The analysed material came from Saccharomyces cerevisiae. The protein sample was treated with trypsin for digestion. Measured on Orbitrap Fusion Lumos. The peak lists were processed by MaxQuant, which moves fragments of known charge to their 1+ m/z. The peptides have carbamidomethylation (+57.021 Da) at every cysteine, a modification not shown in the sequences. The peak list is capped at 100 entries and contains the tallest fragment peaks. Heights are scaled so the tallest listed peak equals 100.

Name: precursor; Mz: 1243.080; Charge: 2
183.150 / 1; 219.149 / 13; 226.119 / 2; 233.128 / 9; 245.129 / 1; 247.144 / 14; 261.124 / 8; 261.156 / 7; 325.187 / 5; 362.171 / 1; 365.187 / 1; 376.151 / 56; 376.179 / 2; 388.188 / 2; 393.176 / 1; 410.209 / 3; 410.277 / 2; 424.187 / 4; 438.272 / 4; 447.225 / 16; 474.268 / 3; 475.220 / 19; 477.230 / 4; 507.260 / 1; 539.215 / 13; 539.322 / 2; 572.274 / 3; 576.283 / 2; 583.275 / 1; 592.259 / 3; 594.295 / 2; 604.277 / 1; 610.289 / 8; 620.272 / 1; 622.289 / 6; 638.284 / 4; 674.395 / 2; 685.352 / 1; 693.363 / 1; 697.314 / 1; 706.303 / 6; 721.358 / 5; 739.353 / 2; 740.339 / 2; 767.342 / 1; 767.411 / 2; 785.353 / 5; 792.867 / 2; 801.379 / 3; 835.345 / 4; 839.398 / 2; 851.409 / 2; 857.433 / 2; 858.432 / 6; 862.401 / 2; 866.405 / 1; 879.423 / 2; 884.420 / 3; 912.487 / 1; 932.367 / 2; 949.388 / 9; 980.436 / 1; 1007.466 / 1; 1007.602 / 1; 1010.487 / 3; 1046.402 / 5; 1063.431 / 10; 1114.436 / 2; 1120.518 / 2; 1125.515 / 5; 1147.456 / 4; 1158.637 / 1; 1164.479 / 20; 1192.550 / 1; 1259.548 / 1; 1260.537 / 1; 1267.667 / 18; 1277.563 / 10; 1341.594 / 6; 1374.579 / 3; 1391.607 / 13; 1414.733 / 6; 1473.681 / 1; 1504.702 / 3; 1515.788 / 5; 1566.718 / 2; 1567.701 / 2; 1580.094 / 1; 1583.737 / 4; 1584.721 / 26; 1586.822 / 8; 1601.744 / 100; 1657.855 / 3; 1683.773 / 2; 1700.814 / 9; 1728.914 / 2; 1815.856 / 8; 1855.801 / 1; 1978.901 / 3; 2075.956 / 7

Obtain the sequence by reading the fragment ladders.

Precursor: m/z 1243.080; charge: 2+; neutral mass: 2484.145 Da.

Stepping through the y ions from the C-terminus, beginning from water plus a proton (19.018):
y2 261.156: +242.138 = a gap consistent with E + L/I, or K + N
y4 477.230: +216.074 = a gap consistent with D + T, or E + S
y5 592.259: +115.029 = D
y6 706.303: +114.044 = N
y7 835.345: +129.042 = E
y8 949.388: +114.043 = N
y9 1063.431: +114.043 = N
y10 1164.479: +101.048 = T
y11 1277.563: +113.084 = L/I
y12 1391.607: +114.044 = N
y13 1504.702: +113.095 = L/I
y14 1601.744: +97.042 = P
y15 1700.814: +99.070 = V
y17 1978.901: +278.087 = a gap consistent with D + Y, or M + M(+15.99)
y18 2075.956: +97.055 = P
Last y -> MH+ (whole peptide): 409.20 = a gap that this step does not resolve

b ladder, read from the N-terminal end, beginning with a proton (1.007):
b2 247.144: +246.137 = a gap consistent with F + V
b3 410.209: +163.065 = Y
b4 507.260: +97.051 = P
b6 785.353: +278.093 = a gap consistent with D + Y, or F + M, or M + M(+15.99)
b7 884.420: +99.067 = V

The steps fix [246.137]YP[278.093]VPLNLTNNEND[216.074][242.138], where a mass stands for residues that they leave open. Leu and Ile weigh the same, so both are written L.

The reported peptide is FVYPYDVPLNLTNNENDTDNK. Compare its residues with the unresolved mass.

FV weighs 246.137, for the gap of 246.137.
YD weighs 278.090, for the gap of 278.093.
TD weighs 216.075, for the gap of 216.074.
NK weighs 242.138, for the gap of 242.138.
The peptide's calculated mass is 2484.144 Da.

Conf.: 98%
Assignments: 219.149 [a2], 233.128 [YP-CO internal], 247.144 [b2], 261.124 [YP internal], 261.156 [y2], 325.187 [PLN internal], 376.151 [PYD internal], 410.209 [b3], 424.187 [YPY internal], 438.272 [PLNL internal], 475.220 [PYDV internal], 477.230 [y4], 507.260 [b4], 539.215 [YPYD internal], 539.322 [PLNLT internal], 572.274 [PYDVP internal], 592.259 [y5], 685.352 [PYDVPL internal], 706.303 [y6], 767.342 [b6-H2O], 785.353 [b6], 792.867 [y14-NH3^2+], 801.379 [y14^2+], 835.345 [y7], 866.405 [b7-H2O], 884.420 [b7], 932.367 [y8-NH3], 949.388 [y8], 1046.402 [y9-NH3], 1063.431 [y9], 1147.456 [y10-NH3], 1164.479 [y10], 1259.548 [y11-H2O], 1260.537 [y11-NH3], 1277.563 [y11], 1374.579 [y12-NH3], 1391.607 [y12], 1504.702 [y13], 1583.737 [y14-H2O], 1584.721 [y14-NH3], 1601.744 [y14], 1683.773 [y15-NH3], 1700.814 [y15], 1978.901 [y17], 2075.956 [y18]